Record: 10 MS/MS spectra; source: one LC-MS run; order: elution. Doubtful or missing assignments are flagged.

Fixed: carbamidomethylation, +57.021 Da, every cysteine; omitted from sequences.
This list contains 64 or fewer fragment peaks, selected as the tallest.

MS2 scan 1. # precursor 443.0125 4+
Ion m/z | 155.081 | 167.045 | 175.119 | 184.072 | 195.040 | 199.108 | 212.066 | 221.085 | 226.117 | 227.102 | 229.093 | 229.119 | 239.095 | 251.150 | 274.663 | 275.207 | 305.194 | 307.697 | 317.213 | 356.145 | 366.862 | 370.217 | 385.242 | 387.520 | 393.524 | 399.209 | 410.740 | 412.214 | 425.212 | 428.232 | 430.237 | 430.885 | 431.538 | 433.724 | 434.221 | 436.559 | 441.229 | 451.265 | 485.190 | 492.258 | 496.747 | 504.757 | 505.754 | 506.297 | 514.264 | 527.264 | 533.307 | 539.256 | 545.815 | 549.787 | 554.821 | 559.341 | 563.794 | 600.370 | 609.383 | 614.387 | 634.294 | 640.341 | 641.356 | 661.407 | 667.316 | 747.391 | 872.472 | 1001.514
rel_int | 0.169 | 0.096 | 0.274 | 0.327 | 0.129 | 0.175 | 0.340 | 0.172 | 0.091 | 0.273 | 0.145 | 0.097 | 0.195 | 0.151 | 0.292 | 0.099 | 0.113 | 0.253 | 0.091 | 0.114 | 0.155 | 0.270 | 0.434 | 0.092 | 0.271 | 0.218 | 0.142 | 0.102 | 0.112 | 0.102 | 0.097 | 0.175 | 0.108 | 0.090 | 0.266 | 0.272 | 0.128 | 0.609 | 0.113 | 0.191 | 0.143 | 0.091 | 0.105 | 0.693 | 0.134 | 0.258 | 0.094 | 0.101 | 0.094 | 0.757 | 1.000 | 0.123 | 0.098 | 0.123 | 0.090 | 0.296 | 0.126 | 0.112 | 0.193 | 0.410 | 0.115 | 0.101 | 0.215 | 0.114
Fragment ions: 600.370 is y5, 506.297 is y9^2, 554.821 is y10^2 +P, 370.217 is y10^3, 451.265 is b5, 274.663 is b6^2 +P, 661.407 is b7 +L, 545.815 is y10-18^2, 305.194 is b3-18, 226.117 is internal-PAG, 533.307 is internal-PPAGPL
ID: KPPAGPLPPGKEPVKEK, strong
Error: -2.2 ppm

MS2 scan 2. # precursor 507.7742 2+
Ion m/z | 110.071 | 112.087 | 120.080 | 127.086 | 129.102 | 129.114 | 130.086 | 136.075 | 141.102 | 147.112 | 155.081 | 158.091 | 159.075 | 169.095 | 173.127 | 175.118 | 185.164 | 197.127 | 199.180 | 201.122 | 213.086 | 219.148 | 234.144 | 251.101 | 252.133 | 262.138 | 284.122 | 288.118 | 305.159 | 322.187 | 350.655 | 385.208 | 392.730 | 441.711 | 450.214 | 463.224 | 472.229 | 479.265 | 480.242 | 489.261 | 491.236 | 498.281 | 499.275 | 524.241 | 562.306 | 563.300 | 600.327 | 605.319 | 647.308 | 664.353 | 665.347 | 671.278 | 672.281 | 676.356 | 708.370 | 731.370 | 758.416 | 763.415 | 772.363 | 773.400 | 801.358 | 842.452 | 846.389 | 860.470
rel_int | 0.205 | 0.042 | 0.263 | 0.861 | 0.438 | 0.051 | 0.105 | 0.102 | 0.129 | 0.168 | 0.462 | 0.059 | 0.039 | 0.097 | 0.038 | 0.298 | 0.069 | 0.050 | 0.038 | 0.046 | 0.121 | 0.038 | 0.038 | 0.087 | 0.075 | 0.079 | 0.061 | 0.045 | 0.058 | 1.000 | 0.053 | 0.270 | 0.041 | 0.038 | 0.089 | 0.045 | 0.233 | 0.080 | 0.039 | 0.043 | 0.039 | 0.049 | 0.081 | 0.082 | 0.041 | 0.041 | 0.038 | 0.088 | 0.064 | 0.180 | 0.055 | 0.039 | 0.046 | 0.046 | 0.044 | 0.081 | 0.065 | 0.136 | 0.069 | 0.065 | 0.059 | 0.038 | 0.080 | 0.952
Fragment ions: 147.112 is y1 +K, 450.214 is y4 +SSE, 563.300 is y5 +L, 664.353 is y6 +T, 763.415 is y7 +V, 860.470 is y8 +P, 479.265 is y9^2 +P, 155.081 is b2 +GP, 252.133 is b3 +P, 129.102 is y1-18, 130.086 is y1-17, 842.452 is y8-18, 127.086 is a2
ID: GPPVTLSSEK, very strong
Error: -5.4 ppm

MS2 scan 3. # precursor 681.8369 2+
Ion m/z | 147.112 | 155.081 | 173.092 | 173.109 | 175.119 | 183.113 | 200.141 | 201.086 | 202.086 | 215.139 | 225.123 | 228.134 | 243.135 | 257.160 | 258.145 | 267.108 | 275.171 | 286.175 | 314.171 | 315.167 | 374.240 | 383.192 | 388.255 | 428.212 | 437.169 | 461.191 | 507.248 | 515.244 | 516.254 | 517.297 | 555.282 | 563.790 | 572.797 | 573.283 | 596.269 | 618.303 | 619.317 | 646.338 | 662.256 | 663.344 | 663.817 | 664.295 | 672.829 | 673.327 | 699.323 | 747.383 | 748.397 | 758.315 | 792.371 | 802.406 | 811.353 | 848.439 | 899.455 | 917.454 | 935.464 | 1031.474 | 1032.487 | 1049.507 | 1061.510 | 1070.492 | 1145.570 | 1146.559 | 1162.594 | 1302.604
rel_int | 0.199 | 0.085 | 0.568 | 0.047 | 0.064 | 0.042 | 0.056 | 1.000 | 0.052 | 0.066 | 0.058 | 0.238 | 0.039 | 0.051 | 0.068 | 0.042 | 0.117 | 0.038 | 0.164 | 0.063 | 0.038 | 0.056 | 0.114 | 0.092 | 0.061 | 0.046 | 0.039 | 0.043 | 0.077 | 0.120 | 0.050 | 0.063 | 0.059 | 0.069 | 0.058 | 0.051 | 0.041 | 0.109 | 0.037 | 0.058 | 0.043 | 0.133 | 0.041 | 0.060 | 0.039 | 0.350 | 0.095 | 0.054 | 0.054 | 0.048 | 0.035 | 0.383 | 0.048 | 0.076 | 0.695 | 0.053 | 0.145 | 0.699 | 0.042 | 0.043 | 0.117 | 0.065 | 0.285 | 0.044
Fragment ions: 147.112 is y1 +K, 275.171 is y2 +Q, 388.255 is y3 +L, 517.297 is y4 +E, 646.338 is y5 +E, 747.383 is y6 +T, 848.439 is y7 +T, 935.464 is y8 +S, 1049.507 is y9 +N, 1162.594 is y10 +L, 201.086 is b2 +AE, 314.171 is b3 +L, 428.212 is b4 +N, 515.244 is b5 +S, 257.160 is y2-18, 258.145 is y2-17, 917.454 is y8-18, 1032.487 is y9-17, 516.254 is y9-18^2, 1145.570 is y10-17, 572.797 is y10-18^2, 573.283 is y10-17^2, 699.323 is b7-18, 1070.492 is b10-18, 173.092 is a2, 286.175 is a3, 672.829 is precursor-18^2, 673.327 is precursor-17^2, 200.141 is internal-LN-28, 215.139 is internal-EL-28, 225.123 is internal-EL-18, 228.134 is internal-LN, 243.135 is internal-EL, 315.167 is internal-LNS
ID: AELNSTTEELQK, very strong
Error: -6.0 ppm

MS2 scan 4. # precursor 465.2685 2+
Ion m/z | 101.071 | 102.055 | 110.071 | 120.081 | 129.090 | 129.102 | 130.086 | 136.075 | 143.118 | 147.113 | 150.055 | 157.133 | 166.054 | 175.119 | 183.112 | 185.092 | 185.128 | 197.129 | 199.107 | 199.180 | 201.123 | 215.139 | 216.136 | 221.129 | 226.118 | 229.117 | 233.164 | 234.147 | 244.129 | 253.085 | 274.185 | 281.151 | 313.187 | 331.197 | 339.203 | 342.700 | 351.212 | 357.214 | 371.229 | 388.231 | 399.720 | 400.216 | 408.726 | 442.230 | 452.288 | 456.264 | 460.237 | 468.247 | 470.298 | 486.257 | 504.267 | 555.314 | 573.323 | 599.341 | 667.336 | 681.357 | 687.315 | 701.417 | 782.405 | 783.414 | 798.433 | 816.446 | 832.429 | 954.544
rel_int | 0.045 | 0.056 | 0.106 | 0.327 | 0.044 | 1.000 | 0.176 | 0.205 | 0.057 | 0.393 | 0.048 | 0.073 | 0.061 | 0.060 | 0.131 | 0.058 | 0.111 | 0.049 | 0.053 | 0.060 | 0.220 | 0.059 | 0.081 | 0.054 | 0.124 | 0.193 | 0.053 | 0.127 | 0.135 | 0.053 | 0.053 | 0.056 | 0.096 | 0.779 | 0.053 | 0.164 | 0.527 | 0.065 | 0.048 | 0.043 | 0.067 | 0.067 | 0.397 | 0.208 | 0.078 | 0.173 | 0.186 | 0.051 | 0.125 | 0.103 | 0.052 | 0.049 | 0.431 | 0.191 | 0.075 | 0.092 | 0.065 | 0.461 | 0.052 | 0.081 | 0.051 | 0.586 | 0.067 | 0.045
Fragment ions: 147.113 is y1 +K, 460.237 is y4 +PTD, 573.323 is y5 +L, 701.417 is y6 +K, 351.212 is y6^2, 816.446 is y7 +D, 408.726 is y7^2, 229.117 is b2 +ID, 357.214 is b3 +K, 470.298 is b4 +L, 129.102 is y1-18, 130.086 is y1-17, 244.129 is y2-18, 442.230 is y4-18, 555.314 is y5-18, 342.700 is y6-17^2, 798.433 is y7-18, 399.720 is y7-18^2, 400.216 is y7-17^2, 339.203 is b3-18, 452.288 is b4-18, 201.123 is a2, 456.264 is precursor-18^2, 199.107 is internal-PT
ID: IDKLPTDK, very strong
Error: -0.5 ppm

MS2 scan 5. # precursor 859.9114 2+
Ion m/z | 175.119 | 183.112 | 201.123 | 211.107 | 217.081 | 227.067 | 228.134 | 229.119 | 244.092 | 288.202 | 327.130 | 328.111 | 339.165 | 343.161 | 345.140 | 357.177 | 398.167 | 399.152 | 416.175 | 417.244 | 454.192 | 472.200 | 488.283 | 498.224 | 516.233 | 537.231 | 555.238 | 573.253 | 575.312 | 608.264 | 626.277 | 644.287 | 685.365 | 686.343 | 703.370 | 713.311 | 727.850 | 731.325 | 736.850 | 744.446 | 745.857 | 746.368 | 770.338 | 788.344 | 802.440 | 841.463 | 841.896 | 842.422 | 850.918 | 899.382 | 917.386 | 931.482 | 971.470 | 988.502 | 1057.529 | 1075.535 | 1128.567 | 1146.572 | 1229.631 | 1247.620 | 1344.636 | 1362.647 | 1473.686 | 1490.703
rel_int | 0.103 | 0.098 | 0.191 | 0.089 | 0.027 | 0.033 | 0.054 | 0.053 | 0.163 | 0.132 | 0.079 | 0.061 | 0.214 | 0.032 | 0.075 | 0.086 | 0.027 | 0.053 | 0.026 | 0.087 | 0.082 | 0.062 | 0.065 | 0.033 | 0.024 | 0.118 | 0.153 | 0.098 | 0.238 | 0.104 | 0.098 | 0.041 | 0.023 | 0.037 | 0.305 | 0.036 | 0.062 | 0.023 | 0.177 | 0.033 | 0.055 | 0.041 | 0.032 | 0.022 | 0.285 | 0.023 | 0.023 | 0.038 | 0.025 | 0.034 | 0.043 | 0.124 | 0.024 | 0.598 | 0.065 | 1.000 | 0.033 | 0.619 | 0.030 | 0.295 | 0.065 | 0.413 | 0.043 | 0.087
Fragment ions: 175.119 is y1 +R, 288.202 is y2 +L, 417.244 is y3 +E, 488.283 is y4 +A, 575.312 is y5 +S, 703.370 is y6 +Q, 802.440 is y7 +V, 931.482 is y8 +E, 988.502 is y9 +G, 1075.535 is y10 +S, 1146.572 is y11 +A, 1247.620 is y12 +T, 1362.647 is y13 +D, 1490.703 is y14 +Q, 745.857 is y14^2, 229.119 is b2 +EV, 357.177 is b3 +Q, 472.200 is b4 +D, 573.253 is b5 +T, 644.287 is b6 +A, 731.325 is b7 +S, 788.344 is b8 +G, 917.386 is b9 +E, 685.365 is y6-18, 686.343 is y6-17, 971.470 is y9-17, 1057.529 is y10-18, 1128.567 is y11-18, 1344.636 is y13-18, 1473.686 is y14-17, 736.850 is y14-18^2, 211.107 is b2-18, 339.165 is b3-18, 454.192 is b4-18, 555.238 is b5-18, 626.277 is b6-18, 713.311 is b7-18, 770.338 is b8-18, 899.382 is b9-18, 201.123 is a2, 217.081 is internal-DT, 228.134 is internal-VQ, 244.092 is internal-QD, 327.130 is internal-QDT-18, 343.161 is internal-VQD, 345.140 is internal-QDT, 416.175 is internal-QDTA
ID: EVQDTASGEVQSAELR, very strong
Error: -2.1 ppm

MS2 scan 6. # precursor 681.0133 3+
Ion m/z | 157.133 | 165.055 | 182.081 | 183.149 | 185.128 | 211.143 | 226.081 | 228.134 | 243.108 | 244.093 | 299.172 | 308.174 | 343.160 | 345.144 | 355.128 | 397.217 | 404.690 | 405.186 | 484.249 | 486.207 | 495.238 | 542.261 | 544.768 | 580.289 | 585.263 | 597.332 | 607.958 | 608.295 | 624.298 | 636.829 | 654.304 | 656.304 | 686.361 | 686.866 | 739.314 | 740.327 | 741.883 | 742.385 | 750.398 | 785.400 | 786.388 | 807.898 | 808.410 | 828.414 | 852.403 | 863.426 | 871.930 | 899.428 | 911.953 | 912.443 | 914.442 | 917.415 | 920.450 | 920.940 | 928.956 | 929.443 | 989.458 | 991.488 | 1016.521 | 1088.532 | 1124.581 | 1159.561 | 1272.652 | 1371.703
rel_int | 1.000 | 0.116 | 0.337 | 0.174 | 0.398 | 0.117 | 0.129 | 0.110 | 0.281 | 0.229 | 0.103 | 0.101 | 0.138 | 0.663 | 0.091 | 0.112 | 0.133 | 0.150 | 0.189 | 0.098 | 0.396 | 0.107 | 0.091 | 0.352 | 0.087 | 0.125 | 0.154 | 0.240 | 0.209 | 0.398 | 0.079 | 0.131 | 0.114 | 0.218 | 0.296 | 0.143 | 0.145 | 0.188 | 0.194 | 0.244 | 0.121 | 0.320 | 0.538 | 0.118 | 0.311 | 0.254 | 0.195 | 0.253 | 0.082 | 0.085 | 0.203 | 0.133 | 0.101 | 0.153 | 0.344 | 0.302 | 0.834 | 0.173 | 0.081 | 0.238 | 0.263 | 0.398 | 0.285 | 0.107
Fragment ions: 624.298 is y5, 739.314 is y6 +D, 852.403 is y7 +I, 989.458 is y8 +H, 495.238 is y8^2, 1088.532 is y9 +V, 544.768 is y9^2, 1159.561 is y10 +A, 580.289 is y10^2, 1272.652 is y11 +I, 636.829 is y11^2, 1371.703 is y12 +V, 686.361 is y12^2, 750.398 is y13^2 +Q, 807.898 is y14^2 +D, 871.930 is y15^2 +Q, 928.956 is y16^2 +N, 185.128 is b2 +AL, 299.172 is b3 +N, 542.261 is b5 +QD, 741.883 is y13-17^2, 863.426 is y15-17^2, 920.450 is y16-17^2, 786.388 is b15-17^2, 157.133 is a2, 228.134 is internal-LN, 243.108 is internal-NQ, 244.093 is internal-QD, 308.174 is internal-AVH, 343.160 is internal-DQV, 742.385 is y13-17^2+i
ID: ALNQDQVIAVHIDNGFMR, very strong
Error: -1.5 ppm

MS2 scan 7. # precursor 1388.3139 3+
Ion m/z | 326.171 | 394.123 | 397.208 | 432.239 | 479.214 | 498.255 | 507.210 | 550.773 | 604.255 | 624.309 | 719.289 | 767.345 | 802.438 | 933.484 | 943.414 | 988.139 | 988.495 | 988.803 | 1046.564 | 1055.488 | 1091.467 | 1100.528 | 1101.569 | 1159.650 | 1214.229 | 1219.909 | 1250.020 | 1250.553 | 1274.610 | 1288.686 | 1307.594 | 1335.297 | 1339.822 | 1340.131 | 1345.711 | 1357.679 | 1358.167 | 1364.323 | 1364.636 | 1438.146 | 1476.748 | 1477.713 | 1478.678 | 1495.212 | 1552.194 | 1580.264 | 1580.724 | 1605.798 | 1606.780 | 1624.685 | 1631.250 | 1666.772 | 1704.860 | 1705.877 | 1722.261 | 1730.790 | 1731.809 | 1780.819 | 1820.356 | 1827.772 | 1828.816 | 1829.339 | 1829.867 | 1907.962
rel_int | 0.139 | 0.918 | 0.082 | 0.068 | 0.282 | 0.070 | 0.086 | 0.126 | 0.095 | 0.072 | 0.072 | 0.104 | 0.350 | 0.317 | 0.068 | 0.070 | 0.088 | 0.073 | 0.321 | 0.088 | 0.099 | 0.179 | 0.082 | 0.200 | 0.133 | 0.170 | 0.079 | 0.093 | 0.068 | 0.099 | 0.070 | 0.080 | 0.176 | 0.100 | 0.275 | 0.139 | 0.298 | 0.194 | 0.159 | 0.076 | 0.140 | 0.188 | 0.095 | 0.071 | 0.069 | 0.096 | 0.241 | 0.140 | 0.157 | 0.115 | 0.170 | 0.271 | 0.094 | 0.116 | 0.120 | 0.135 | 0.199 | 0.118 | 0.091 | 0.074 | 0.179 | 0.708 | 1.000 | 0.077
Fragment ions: 802.438 is y7, 933.484 is y8 +M, 1046.564 is y9 +I, 1159.650 is y10 +I, 1288.686 is y11 +E, 1345.711 is y12 +G, 1476.748 is y13 +M, 1605.798 is y14 +E, 1704.860 is y15 +V, 1730.790 is y31^2, 394.123 is b3 +YDD, 507.210 is b4 +I, 604.255 is b5 +P, 1722.261 is y31-17^2, 1820.356 is y33-17^2, 479.214 is a4, 326.171 is internal-DIP, 397.208 is internal-PVEA, 498.255 is internal-PVEAT, 1705.877 is y15+i
ID: YDDIPVEATGNNCPPHIESFSDVEMGEIIMGNIELTR, strong
Error: +5.5 ppm

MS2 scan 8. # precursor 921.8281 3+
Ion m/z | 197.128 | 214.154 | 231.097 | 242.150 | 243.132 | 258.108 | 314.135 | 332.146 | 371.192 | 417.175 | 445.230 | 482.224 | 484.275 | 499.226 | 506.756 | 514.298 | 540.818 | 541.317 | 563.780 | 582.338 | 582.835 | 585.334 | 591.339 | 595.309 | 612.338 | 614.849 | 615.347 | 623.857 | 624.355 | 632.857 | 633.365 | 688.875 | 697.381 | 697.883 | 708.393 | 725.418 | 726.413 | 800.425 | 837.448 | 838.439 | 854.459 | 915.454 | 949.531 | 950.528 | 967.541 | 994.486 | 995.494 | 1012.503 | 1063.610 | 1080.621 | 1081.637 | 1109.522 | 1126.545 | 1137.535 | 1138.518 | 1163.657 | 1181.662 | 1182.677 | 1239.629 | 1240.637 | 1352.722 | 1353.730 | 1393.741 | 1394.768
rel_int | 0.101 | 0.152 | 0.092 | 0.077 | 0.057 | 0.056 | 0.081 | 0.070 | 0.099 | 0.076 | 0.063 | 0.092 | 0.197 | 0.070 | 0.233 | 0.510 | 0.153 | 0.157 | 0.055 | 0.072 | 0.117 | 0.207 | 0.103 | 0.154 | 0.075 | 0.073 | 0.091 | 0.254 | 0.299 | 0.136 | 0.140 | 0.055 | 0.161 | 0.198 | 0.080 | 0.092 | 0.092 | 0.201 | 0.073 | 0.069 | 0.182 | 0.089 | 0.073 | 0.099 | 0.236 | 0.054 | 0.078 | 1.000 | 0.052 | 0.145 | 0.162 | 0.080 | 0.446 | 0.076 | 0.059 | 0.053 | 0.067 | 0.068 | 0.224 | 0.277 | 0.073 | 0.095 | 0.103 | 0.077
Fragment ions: 514.298 is y5, 585.334 is y6 +A, 800.425 is y8 +SQ, 915.454 is y9 +D, 1012.503 is y10 +P, 506.756 is y10^2, 1126.545 is y11 +N, 563.780 is y11^2, 1239.629 is y12 +L, 1352.722 is y13 +I, 242.150 is b2 +QI, 371.192 is b3 +E, 612.338 is b5 +QL, 725.418 is b6 +L, 854.459 is b7 +E, 967.541 is b8 +L, 1080.621 is b9 +L, 994.486 is y10-18, 1109.522 is y11-17, 482.224 is b4-17, 595.309 is b5-17, 708.393 is b6-17, 949.531 is b8-18, 1063.610 is b9-17, 1163.657 is b10-18, 214.154 is a2, 231.097 is internal-TE, 243.132 is internal-IE, 258.108 is internal-EQ, 314.135 is internal-TTE-18, 332.146 is internal-TTE, 445.230 is internal-LTTE, 484.275 is internal-IEQL, 1240.637 is y12+i, 1353.730 is y13+i
ID: QIEQLLELLTTEILNPDSQAPNGVK, very strong
Error: -2.8 ppm

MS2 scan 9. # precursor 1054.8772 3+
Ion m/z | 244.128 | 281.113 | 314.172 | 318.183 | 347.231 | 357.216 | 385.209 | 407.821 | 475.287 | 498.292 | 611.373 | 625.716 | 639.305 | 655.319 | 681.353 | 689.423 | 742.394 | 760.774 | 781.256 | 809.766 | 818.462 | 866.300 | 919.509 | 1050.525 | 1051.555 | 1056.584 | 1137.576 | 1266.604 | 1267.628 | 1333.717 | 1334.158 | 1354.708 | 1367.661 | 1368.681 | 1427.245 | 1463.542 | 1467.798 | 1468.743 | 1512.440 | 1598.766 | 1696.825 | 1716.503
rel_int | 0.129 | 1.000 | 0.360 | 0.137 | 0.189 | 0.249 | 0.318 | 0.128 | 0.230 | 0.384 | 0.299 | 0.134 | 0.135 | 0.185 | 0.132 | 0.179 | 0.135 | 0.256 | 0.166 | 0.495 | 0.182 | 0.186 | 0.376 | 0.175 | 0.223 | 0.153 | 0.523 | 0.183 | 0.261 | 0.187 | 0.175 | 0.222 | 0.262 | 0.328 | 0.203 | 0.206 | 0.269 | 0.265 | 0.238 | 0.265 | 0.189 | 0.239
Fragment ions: 347.231 is y3 +SLK, 475.287 is y4 +Q, 689.423 is y6 +TI, 818.462 is y7 +E, 919.509 is y8 +T, 1137.576 is y10 +SM, 1266.604 is y11 +E, 1367.661 is y12 +T, 1468.743 is y13 +T, 1696.825 is y15 +VE, 314.172 is b3 +AEL, 385.209 is b4 +A, 498.292 is b5 +L, 611.373 is b6 +L, 1267.628 is y22-18^2, 357.216 is a4
ID: AELALLQEEIDKIVETTESMTETIQSLK, very strong
Error: -5.3 ppm

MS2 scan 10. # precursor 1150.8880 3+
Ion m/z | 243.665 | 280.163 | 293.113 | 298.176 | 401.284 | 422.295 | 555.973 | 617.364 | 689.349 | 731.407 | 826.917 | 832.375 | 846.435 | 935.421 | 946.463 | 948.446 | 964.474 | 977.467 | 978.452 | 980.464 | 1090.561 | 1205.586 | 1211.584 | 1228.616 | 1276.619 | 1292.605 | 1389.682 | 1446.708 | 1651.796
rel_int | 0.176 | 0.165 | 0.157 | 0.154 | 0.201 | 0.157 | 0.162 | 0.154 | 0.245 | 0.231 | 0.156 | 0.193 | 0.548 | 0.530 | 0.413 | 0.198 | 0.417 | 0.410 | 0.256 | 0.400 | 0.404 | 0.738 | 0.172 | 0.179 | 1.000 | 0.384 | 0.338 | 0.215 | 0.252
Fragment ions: 401.284 is y3 +LIR, 617.364 is y5 +SE, 731.407 is y6 +N, 846.435 is y7 +D, 977.467 is y8 +M, 1090.561 is y9 +L, 1205.586 is y10 +D, 1276.619 is y11 +A, 1389.682 is y12 +L, 1651.796 is y14 +DF, 964.474 is b8, 946.463 is b8-18, 280.163 is internal-PVT-18, 293.113 is internal-YE, 298.176 is internal-PVT, 689.349 is internal-PVTVYE
ID: FTLMEQTLPVTVYEM(+15.99)DFLADLMDNSELIR, moderate; alternatively FTLM(+15.99)EQTLPVTVYEMDFLADLMDNSELIR, very weak

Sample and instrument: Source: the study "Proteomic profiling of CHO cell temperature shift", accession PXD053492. Origin (species): Cricetulus griseus. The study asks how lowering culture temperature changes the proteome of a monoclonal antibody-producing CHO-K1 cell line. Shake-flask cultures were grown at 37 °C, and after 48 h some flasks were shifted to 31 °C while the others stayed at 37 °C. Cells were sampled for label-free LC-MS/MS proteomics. Sample conditions: strain: CHO-K1 (monoclonal antibody producing); material: cells; medium: SFM-II; treatment: 37 °C (no shift). Enzyme: trypsin. Acquired on Orbitrap Eclipse with HCD.